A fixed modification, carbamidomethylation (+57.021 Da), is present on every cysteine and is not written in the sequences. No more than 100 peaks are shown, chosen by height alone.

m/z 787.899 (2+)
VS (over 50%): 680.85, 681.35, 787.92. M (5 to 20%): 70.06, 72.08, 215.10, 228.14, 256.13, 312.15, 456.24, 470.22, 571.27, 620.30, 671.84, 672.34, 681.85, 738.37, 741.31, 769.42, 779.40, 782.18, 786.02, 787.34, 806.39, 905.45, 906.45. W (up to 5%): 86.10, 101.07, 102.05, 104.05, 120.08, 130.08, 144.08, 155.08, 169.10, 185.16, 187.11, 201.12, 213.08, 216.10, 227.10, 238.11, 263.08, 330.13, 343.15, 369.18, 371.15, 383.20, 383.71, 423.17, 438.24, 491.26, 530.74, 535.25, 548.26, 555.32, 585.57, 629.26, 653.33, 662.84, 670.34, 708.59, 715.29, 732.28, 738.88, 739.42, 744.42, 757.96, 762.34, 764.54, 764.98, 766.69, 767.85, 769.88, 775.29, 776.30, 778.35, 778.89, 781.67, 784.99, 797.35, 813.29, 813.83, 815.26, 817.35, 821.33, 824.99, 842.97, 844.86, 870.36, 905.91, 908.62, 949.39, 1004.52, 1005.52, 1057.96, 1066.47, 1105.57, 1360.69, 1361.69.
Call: VDPGTTVVWEWTGK
Posterior probability: 99%
Next best: none in contention
Elemental formula: C73H107N17O22
Taxon: Haloferax mediterranei
Observed mass: 1573.783 Da
Residues whose order the peaks leave open: W11-K14
Labelled peaks: 70.06 immonium P, 72.08 immonium V, 102.05 immonium E, 201.12 internal-TV, 215.10 b2, 312.15 b3, 369.18 b4, 371.15 internal-DPGT, 456.24 internal-PGTTV, 470.22 b5, 491.26 y4, 555.32 internal-PGTTVV, 571.27 b6, 620.30 y5, 670.34 b7, 671.84 y12-H2O++, 672.34 y12-H2O++ iso1, 680.85 y12++, 681.35 y12++ iso1, 681.85 y12++ iso2, 738.37 y13++, 769.42 b8, 778.89 prec-H2O++, 806.39 y6, 905.45 y7, 906.45 y7 iso1, 1004.52 y8, 1005.52 y8 iso1, 1105.57 y9, 1360.69 y12, 1361.69 y12 iso1

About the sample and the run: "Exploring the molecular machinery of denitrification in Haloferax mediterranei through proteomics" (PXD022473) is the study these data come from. The sample was sourced from Haloferax mediterranei ATCC 33500. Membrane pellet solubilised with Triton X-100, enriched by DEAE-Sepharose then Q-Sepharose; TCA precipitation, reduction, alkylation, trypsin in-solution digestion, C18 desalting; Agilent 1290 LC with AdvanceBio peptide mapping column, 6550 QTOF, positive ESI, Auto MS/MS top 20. Proteins were digested with trypsin. Fragmentation was carried out by CID.